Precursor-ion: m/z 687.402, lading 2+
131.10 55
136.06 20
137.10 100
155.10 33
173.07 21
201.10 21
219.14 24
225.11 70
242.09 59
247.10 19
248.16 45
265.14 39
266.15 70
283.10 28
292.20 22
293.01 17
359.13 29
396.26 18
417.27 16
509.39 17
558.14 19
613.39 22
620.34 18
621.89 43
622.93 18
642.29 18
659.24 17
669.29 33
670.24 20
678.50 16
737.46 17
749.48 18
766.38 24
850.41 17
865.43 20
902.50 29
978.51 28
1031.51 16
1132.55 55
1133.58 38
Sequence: LQTEK[Label:13C(6)15N(2)]QELLQK[Label:13C(6)15N(2)]
ID confidence: 99%
Could also be: none close
Molecular formula: C47[13C]12H104N12[15N]4O20
Intensity explained: 56%
Cleavages seen: 8 of 10
Protein: General vesicular transport factor p115 (USO1, O60763)
Protein positions: 811-821
Order taken from the database: L1-Q2, Q6-E7
Peak labels:
y1	155.10
y2	283.10
y3	396.26
y4	509.39
y6	766.38
y7	902.50
y8	1031.51
y9	1132.55
b2	242.09
b7	865.43
b8	978.51
y1-H2O	137.10
y2-H2O	265.14
y2-NH3	266.15
y5-H2O	620.34
b2-NH3	225.11
p-H2O^2	678.50
y9+i	1133.58

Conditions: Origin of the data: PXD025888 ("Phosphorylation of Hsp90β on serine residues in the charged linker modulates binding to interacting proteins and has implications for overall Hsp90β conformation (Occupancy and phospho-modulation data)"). Biological source: Homo sapiens. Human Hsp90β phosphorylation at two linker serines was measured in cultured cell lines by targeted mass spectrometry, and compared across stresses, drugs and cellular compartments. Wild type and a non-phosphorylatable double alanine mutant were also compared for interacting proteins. For these measurements the instrument was Orbitrap Fusion. Fragments were measured at unit resolution, so match them within 0.5 m/z.